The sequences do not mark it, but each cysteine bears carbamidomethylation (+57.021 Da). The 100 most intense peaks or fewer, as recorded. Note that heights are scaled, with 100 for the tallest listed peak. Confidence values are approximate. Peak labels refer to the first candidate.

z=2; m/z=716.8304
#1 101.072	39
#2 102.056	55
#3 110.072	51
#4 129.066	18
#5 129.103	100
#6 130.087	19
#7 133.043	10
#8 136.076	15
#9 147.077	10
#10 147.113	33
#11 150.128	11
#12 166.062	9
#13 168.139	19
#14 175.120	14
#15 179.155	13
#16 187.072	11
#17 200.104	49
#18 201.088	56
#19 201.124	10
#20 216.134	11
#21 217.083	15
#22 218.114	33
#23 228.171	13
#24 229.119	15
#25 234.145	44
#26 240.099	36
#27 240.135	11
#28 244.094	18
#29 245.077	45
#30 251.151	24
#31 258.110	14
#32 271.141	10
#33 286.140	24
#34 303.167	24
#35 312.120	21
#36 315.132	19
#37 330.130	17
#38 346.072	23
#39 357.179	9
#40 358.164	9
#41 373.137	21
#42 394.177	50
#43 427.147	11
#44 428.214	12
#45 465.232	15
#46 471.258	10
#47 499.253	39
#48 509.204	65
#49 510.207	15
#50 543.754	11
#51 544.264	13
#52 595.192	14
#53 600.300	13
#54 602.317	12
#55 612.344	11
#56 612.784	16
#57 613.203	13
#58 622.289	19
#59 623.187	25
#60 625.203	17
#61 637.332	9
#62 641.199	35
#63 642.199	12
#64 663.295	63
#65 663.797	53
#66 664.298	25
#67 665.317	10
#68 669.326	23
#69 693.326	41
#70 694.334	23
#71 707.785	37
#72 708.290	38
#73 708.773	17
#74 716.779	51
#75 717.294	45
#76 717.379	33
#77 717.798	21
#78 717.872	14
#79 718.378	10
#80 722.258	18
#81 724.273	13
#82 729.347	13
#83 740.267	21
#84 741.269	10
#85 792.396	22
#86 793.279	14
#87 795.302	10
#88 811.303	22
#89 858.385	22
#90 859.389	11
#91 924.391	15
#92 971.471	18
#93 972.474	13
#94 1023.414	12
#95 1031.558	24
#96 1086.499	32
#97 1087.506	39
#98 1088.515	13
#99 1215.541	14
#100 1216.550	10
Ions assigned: 218.114 = y2 +QA, 228.171 = b2 +VK, 471.258 = b4 +DQ, 600.300 = b5 +E, 729.347 = b6 +E, 858.385 = b7 +E, 971.471 = b8 +L, 1086.499 = b9 +D, 543.754 = b9^2+, 1215.541 = b10 +E, 200.104 = y2-18, 201.088 = y2-17, 330.130 = y3-17, 663.295 = b11-18^2+, 101.072 = immonium Q, 102.056 = immonium E, 663.797 = b11-18^2+ M+1, 664.298 = b11-18^2+ M+2, 859.389 = b7 M+1, 972.474 = b8 M+1, 1087.506 = b9 M+1, 1088.515 = b9 M+2, 1216.550 = b10 M+1
Best hit: VKDQEEELDEQA
Chance of being right: 99%
Error: +6.8 ppm
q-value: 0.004
From protein: Unconventional myosin-XVIIIa (MYO18A, Q92614)
Position in protein: 1551-1562
Species: Homo sapiens
Termini: one end was not made by the enzyme
Order not shown by the fragments: V1-K2, D3-Q4, Q11-A12

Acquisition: Sample organism: Homo sapiens. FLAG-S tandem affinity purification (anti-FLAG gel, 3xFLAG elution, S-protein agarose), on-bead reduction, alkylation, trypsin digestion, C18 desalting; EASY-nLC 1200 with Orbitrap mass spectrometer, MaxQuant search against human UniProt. The sample: strain: SK-MEL-103; material: cells; treatment: bait: FLAG-S-NRAS Q61R; extract: tandem affinity purification (anti-FLAG then S-protein). Protein cleavage by trypsin. Mass spectrometer Q Exactive, fragmentation HCD.